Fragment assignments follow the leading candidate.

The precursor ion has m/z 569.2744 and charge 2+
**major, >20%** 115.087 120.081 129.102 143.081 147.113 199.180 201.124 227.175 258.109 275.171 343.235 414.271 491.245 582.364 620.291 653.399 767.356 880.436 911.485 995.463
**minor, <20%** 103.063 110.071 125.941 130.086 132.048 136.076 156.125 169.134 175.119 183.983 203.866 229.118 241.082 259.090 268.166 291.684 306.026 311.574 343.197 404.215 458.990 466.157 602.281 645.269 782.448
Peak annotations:
- 147.11: y1 +K
- 275.17: y3 +GA
- 404.22: y4 +E
- 491.25: y5 +S
- 620.29: y6 +E
- 767.36: y7 +F
- 880.44: y8 +L
- 995.46: y9 +D
- 143.08: b2 +AA
- 258.11: b3 +D
- 129.10: y1-H2O
- 130.09: y1-NH3
- 201.12: y2-NH3
- 602.28: y6-H2O
- 115.09: a2
- 229.12: internal DL
- 120.08: immonium F
Candidate sequences: {"AADLFESEGAK": 0.99}
PTMs: none
Molecular formula: C49H76N12O19
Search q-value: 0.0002
Organism: Homo sapiens
Order not fixed by the main ion series: G9-A10
Probably mixed in: IIEEAPAPGIK, 2+, precursor 569.33. Ions: b2 227.18, y4 414.27, y6 582.36, y7 653.40, y9 911.49

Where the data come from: The sample derives from Homo sapiens. Sample conditions: run type: fraction series; material: kidney cortex biopsy, pooled; fraction: gel slice 12. Cleaved with trypsin. Spectrometer: Q Exactive HF.